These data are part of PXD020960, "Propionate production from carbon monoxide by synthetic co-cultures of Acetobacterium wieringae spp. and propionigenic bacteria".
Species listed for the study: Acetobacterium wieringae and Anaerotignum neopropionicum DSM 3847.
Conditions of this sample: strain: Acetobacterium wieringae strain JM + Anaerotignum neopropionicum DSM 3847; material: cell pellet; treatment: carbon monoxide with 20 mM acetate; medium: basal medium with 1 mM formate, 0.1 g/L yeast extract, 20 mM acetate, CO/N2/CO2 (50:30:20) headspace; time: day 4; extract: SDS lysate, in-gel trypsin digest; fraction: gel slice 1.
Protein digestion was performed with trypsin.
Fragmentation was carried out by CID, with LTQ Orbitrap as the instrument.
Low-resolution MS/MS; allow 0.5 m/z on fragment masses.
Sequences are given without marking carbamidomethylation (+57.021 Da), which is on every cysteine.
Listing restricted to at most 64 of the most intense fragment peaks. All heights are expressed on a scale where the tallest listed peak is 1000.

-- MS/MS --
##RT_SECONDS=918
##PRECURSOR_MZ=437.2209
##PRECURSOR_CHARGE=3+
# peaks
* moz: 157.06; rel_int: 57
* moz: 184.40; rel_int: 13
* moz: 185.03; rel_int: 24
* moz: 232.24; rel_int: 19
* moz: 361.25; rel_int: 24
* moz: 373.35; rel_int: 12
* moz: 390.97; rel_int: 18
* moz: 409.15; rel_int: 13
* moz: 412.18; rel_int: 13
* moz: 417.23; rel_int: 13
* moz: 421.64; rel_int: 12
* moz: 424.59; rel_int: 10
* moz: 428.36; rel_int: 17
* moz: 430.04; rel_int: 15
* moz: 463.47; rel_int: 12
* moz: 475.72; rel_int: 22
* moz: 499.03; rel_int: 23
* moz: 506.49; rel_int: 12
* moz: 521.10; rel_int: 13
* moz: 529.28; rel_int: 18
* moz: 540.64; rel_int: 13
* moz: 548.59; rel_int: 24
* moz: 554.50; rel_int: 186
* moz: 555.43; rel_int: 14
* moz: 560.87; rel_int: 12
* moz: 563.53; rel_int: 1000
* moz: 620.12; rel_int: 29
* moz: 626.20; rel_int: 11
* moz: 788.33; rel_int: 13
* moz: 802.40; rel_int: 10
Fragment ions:
* 185.03 = b(2)
* 361.25 = y(3)
* 475.72 = b(9)++
* 499.03 = y(9)++
* 554.50 = y(10)-H2O++
* 563.53 = y(10)++
* 620.12 = y(11)++
ID: AIEAHLDQAEGR
Confidence: very high, 99%
PTMs: none; Chemical formula: C54H88N18O20; Error: -1.0 ppm; Intensity explained: 78%; Cleavages seen: 4 of 11; Measured neutral mass: 1308.641 Da; Stretches of unproven order: A4-A9, E10-R12